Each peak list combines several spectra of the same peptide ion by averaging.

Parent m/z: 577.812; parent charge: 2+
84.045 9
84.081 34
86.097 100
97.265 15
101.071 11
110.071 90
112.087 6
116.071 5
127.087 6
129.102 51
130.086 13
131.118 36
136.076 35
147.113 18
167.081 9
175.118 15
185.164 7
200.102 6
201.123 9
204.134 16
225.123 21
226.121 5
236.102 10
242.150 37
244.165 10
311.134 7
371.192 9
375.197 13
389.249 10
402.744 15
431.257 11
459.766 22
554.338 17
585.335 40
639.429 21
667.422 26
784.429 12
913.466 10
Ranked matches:
#1 LQEAQPLGNGK | 99%
PTMs: none
Formula: C49H83N15O17
Share of listed intensity explained: 50%
Order not fixed by the main ion series: L1-Q2, A4-Q5, P6-L7, G8-N9
Explained peaks:
84.05 → imm E-18
84.08 → imm K-17
86.10 → imm L/I
101.07 → imm Q
129.10 → y1-18
130.09 → y1-17
147.11 → y1
204.13 → y2
225.12 → b2-17
242.15 → b2
371.19 → b3
375.20 → y4
585.34 → y6
784.43 → y8
913.47 → y9

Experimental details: Organism of origin: Escherichia coli. Method used for fragmentation: HCD.